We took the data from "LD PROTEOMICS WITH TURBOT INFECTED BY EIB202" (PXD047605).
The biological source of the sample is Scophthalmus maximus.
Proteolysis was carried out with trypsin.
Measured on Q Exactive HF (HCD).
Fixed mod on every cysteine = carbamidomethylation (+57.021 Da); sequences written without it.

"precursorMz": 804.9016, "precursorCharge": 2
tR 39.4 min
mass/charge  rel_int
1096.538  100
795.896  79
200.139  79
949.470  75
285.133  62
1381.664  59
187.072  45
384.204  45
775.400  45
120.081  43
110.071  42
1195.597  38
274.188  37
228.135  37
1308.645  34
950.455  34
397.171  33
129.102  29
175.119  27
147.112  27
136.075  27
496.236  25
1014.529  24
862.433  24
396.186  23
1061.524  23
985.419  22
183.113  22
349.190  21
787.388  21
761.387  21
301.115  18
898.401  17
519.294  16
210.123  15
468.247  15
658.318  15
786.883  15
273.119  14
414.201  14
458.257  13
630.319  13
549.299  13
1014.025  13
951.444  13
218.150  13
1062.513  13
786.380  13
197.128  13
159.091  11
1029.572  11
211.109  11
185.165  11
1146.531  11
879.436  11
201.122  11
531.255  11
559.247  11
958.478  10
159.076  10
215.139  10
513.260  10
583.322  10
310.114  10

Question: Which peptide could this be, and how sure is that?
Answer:
1. QVGEVFSSPETVMAK [0.99]

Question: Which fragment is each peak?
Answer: 120.081 immonium F, 129.102 y1-H2O, 147.112 y1, 159.076 GE-CO internal, 187.072 GE internal, 200.139 a2, 201.122 y2-NH3, 210.123 b2-H2O, 211.109 b2-NH3, 218.150 y2, 228.135 b2, 349.190 y3, 396.186 b4-H2O, 397.171 b4-NH3, 414.201 b4, 496.236 b5-NH3, 513.260 b5, 549.299 y5, 775.400 y7, 795.896 precursor-H2O++, 862.433 y8, 949.470 y9, 1096.538 y10, 1195.597 y11, 1381.664 y13

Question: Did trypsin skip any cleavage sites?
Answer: Missed cleavages: none.

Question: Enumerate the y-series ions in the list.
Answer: y1, y2, y3, y5, y7, y8, y9, y10, y11 and y13.